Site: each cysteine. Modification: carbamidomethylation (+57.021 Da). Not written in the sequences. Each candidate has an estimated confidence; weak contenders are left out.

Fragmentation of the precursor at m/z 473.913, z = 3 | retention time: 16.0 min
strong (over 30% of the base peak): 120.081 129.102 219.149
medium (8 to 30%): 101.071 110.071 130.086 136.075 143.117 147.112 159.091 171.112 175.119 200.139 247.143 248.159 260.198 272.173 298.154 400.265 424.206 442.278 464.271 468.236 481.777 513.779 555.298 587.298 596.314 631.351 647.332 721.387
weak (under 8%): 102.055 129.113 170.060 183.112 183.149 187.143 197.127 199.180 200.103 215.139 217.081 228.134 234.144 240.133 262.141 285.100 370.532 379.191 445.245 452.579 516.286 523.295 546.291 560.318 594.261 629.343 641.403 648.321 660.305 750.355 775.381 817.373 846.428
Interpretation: FVM[Oxidation]HTM[Oxidation]QIKPR
Match confidence: 99%
Other contenders: none in contention
Modifications: oxidation on M3 and oxidation on M6
Elemental formula: C62H102N18O16S2
Bonds covered: 7 of 10
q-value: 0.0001
Protein match: Tripeptidyl-peptidase 2 (100122357, A0A7M7IQV3)
Location: 697-707
Species: Nasonia vitripennis
Measured neutral mass: 1418.717 Da
Fragment ions: 175.119 y1+ | 272.173 y2+ | 400.265 y3+ | 641.403 y5+ | 445.245 y7++ | 513.779 y8++ | 587.298 y9++ | 247.143 b2+ | 481.777 y8-CH4SO++ | 555.298 y9-CH4SO++ | 219.149 a2+ | 452.579 precursor-CH4SO+++ | 468.236 precursor-NH3+++ | 101.071 imm. Q | 110.071 imm. H | 120.081 imm. F | 129.113 imm. R

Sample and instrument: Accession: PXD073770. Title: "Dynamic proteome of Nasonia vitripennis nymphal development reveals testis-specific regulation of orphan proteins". Sample origin: Nasonia vitripennis. Digestion protease: trypsin. MS instrument: Q Exactive HF.